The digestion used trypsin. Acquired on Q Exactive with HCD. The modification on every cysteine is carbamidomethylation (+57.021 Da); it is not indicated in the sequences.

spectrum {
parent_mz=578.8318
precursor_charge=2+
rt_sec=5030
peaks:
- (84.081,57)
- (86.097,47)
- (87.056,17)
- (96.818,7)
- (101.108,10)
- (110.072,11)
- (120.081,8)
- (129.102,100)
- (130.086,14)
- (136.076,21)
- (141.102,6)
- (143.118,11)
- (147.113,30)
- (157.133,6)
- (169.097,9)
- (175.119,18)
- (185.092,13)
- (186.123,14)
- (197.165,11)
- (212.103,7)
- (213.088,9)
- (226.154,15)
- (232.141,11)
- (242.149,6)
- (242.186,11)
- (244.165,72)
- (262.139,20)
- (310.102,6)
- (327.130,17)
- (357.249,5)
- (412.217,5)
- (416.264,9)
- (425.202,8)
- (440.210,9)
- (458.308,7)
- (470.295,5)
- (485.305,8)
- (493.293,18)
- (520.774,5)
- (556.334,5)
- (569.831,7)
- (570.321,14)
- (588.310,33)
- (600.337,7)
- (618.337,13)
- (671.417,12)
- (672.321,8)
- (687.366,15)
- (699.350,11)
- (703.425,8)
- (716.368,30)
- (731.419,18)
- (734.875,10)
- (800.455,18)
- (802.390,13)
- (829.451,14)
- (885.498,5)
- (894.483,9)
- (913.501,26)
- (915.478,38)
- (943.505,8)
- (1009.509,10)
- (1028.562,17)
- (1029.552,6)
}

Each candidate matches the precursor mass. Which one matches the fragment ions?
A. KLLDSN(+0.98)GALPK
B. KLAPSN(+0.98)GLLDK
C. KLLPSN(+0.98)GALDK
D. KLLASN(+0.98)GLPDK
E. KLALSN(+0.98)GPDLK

A
Series b and y, matched ions: 12 for A, 5 for B, 6 for C, 6 for D and 4 for E.

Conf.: 0.98
Peak assignments:
- y1-H2O, 129.102
- y2, 244.165
- imm K-NH3, 84.081
- imm L/I, 86.097
- y9, 915.478
- y1, 147.113
- b9, 913.501
- y10, 1028.562
- y7, 687.366
- y2-H2O, 226.154
- precursor-NH3++, 570.321
- y1-NH3, 130.086
- y8, 802.390
- b2, 242.186
- a1, 101.108
- y5, 485.305
- precursor-H2O++, 569.831
- y6, 600.337
- int GAL, 242.149
- b4, 470.295
- y3, 357.249
- a9, 885.498